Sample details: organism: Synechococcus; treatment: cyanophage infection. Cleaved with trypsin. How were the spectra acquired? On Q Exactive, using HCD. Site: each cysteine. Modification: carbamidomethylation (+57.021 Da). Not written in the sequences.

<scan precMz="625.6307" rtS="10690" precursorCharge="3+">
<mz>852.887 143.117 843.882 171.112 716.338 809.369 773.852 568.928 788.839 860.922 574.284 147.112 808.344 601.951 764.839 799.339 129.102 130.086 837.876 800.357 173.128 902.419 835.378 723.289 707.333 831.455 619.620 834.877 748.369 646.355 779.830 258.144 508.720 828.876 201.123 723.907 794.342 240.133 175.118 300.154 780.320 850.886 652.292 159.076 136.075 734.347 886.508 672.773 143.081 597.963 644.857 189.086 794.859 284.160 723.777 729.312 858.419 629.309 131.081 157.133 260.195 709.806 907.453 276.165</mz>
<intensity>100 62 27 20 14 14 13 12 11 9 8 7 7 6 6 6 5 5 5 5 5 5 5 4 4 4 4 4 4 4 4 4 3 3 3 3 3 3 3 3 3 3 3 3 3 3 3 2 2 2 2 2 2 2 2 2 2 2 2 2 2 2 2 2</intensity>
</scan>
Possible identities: {"AVSADSSGAFIGGGELASLK plus a calcium ion in place of two protons (+37.947 Da), site not determined": "low"}
Ions assigned: y1 147.112; y2 260.195; y13++ 629.309; y15++ 716.338; y16++ 773.852; y17++ 809.369; y18++ 852.887; y18+++ 568.928; y19++ 902.419; y19+++ 601.951; b2 171.112; b3 258.144; y1-H2O 129.102; y1-NH3 130.086; y4-NH3++ 201.123; y15-H2O++ 707.333; y18-H2O++ 843.882; b3-H2O 240.133; a2 143.117; parent-H2O+++ 619.620; internal SA-CO 131.081; internal SA 159.076